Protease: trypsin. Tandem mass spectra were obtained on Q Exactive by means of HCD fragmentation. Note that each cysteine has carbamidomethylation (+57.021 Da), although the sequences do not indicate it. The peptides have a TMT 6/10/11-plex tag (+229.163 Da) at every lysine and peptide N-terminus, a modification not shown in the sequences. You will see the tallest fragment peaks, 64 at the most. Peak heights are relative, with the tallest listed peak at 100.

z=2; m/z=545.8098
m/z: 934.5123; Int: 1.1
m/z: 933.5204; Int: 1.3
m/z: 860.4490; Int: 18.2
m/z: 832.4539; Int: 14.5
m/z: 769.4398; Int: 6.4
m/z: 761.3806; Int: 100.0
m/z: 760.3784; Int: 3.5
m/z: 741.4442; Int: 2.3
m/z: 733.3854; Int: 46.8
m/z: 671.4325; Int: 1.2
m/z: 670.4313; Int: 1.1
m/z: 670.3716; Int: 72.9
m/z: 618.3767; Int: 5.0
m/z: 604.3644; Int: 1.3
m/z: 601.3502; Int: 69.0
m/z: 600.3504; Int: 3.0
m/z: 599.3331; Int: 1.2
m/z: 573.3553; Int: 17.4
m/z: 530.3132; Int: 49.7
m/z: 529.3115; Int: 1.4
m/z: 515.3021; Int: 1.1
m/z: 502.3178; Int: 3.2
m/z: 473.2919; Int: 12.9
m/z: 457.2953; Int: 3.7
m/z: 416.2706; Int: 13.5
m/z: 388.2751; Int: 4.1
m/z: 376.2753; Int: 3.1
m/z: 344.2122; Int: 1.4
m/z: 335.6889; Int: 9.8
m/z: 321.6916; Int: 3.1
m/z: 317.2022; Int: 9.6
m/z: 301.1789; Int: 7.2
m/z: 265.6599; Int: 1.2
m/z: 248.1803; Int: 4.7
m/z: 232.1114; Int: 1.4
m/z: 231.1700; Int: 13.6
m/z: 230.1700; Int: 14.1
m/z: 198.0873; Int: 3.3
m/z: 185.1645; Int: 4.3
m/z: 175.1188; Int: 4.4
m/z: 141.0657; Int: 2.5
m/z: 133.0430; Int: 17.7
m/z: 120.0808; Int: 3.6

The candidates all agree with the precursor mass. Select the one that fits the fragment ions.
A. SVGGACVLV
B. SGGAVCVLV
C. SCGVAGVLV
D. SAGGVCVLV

Best fit: A

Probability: 0.99
Peak annotations: 133.0430 Imm-C(cam); 230.1700 cleaved tag; 231.1700 y2; 317.2022 b1; 388.2751 a2; 416.2706 b2; 473.2919 b3; 502.3178 a4; 530.3132 b4; 573.3553 a5; 601.3502 b5; 733.3854 a6; 761.3806 b6; 832.4539 a7; 860.4490 b7